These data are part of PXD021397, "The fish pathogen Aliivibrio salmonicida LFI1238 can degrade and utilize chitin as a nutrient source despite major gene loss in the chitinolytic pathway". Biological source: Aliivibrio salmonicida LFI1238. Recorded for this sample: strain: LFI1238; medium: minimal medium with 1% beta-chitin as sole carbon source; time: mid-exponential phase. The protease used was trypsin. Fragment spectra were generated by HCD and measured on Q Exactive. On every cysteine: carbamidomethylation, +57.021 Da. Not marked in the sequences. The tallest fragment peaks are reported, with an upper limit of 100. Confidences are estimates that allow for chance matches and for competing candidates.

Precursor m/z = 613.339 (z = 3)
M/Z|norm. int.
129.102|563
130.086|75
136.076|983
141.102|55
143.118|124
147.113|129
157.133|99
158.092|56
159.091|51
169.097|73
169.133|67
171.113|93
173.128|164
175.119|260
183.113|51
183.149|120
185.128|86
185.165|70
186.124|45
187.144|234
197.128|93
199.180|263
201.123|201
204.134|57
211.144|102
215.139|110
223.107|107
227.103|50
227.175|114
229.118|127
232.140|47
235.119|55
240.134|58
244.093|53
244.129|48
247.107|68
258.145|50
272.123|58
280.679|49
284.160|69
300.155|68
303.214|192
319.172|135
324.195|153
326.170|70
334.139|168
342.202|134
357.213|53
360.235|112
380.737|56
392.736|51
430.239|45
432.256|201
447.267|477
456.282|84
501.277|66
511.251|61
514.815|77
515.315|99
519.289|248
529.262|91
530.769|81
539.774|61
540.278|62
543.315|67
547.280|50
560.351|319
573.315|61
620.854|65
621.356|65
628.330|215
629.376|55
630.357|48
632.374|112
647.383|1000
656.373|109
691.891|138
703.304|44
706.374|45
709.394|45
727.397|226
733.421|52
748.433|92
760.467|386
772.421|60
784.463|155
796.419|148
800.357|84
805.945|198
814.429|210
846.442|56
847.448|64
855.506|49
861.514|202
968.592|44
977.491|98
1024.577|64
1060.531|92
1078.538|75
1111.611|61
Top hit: DGVKEVVSYTLSLSGRK
P(correct): 99%
Lower-ranked matches: none close
Modified residues: none
Share of listed intensity explained: 60%
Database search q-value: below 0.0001
Organism: Aliivibrio salmonicida
Observed mass: 1836.995 Da
Fragment annotation: 129.102 (y1-H2O), 130.086 (y1-NH3), 136.076 (immonium Y), 147.113 (y1), 173.128 (int. LS-CO), 183.113 (int. LS-H2O), 187.144 (int. TL-CO), 197.128 (int. TL-H2O), 201.123 (int. LS), 215.139 (int. TL), 229.118 (int. EV), 240.134 (int. KE-H2O), 244.129 (a3), 258.145 (int. KE), 272.123 (b3), 280.679 (y5^2+), 303.214 (y2), 324.195 (y6^2+), 357.213 (int. VKE), 360.235 (y3), 380.737 (y7^2+), 430.239 (y4-NH3), 447.267 (y4), 456.282 (int. VKEV), 511.251 (b5-H2O), 529.262 (b5), 530.769 (b10-H2O^2+), 539.774 (b10^2+), 540.278 (b10^2+ isotope), 560.351 (y5), 628.330 (b6), 629.376 (y6-H2O), 630.357 (y6-NH3), 647.383 (y6), 709.394 (b7-H2O), 727.397 (b7), 760.467 (y7), 796.419 (b8-H2O), 814.429 (b8), 861.514 (y8), 977.491 (b9), 1024.577 (y9), 1060.531 (b10-H2O), 1078.538 (b10), 1111.611 (y10)